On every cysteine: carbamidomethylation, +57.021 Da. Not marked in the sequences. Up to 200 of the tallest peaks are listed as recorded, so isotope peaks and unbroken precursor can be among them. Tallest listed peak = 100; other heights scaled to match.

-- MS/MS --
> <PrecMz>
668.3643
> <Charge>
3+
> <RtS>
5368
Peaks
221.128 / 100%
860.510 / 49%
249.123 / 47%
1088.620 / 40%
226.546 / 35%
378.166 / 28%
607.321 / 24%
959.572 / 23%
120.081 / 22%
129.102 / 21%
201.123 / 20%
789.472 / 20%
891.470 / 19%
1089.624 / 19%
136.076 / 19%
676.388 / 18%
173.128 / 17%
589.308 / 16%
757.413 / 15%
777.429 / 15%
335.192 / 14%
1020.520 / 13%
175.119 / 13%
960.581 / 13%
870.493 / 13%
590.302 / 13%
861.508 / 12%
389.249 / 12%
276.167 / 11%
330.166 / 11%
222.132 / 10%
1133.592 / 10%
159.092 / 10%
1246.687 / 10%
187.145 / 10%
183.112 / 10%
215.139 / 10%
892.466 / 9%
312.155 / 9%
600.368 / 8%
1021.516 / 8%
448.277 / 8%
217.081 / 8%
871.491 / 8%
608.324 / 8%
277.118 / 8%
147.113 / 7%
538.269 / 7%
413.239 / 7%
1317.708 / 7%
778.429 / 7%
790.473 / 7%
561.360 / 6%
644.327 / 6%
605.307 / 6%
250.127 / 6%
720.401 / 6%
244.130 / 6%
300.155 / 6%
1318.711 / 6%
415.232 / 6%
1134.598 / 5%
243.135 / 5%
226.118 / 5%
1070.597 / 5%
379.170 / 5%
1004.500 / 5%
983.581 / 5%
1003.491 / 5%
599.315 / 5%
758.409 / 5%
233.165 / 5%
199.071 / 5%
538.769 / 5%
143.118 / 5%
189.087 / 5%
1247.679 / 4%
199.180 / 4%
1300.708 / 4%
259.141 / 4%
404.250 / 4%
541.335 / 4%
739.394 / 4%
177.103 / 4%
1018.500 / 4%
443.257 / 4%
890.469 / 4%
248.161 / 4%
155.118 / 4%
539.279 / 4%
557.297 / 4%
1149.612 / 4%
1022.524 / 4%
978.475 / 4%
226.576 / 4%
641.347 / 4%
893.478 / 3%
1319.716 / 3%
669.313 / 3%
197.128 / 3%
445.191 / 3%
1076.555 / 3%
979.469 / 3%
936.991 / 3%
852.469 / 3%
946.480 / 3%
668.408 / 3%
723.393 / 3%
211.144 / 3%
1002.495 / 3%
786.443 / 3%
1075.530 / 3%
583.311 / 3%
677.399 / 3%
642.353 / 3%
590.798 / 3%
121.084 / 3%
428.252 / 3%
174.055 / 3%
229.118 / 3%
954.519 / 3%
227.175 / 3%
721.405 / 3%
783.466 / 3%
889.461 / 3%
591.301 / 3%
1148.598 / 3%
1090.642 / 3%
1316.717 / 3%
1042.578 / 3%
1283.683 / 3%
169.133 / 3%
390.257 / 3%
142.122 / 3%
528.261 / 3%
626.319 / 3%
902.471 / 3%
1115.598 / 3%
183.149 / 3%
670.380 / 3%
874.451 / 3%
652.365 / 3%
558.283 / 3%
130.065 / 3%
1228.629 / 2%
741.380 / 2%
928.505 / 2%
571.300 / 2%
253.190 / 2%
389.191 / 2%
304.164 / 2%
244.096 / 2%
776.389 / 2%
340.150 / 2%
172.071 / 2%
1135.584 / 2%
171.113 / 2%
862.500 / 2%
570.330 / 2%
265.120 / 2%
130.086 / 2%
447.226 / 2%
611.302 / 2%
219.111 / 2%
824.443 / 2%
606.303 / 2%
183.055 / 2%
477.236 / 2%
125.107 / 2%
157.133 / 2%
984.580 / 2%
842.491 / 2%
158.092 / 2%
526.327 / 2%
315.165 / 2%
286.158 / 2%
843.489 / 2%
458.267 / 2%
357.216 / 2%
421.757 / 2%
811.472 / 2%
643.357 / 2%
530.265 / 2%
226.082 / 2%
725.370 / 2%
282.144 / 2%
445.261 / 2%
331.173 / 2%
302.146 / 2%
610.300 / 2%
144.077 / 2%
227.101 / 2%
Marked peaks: y1 +R 175.119; y2 +T 276.167; y3 +I 389.249; y4 +W(diox) 607.321; y4++ 304.164; y5 +I 720.401; y6 +G 777.429; y7 +N 891.470; y8 +E 1020.520; y9 +L 1133.592; y10 +L 1246.687; y11 +A 1317.708; b2 +LS 201.123; b3 +E 330.166; b4 +L 443.257; b5 +D 558.283; b7 +KA 757.413; b8 +L 870.493; b9 +L 983.581; b12 +ENG 1283.683; y1-NH3 158.092; y2-NH3 259.141; y4-H2O 589.308; y4-NH3 590.302; y7-NH3 874.451; y8-H2O 1002.495; y8-NH3 1003.491; y9-H2O 1115.598; y11-NH3 1300.708; y16-NH3++ 936.991; b2-H2O 183.112; b3-H2O 312.155; b7-H2O 739.394; b8-H2O 852.469; a2 173.128; DKA internal 315.165; LDK internal 357.216; LDKA internal 428.252; SELD internal 445.191; imm(W) 159.092; y3 13C 390.257; y4-NH3 13C 591.301; y4 13C 608.324; y5 13C 721.405; y6 13C 778.429; b8 13C 871.491; y7 13C 892.466; b9 13C 984.580; y8-NH3 13C 1004.500; y8 13C 1021.516; y8 13C2 1022.524; y9 13C 1134.598; y11 13C 1318.711; y11 13C2 1319.716
Peptide: LSELDKALLENGIW(diox)ITR
Estimated probability: 90%
Mods: dioxidation on W14; Elemental formula: C89H147N23O29; Precursor error: -1.2 ppm; Backbone bonds with an ion: 15 of 16; Source protein: Fibronectin type-III domain-containing protein (Ferpe_1845, H9UEF3); Location: 78-94; Protein's organism: Fervidobacterium pennivorans; Measured neutral mass: 2002.071 Da

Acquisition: The biological material was derived from Fervidobacterium pennivorans DSM 9078. The sample: strain: DSM 9078; genome: CP003260. The proteins had been digested by trypsin. Instrument | Orbitrap Exploris 480.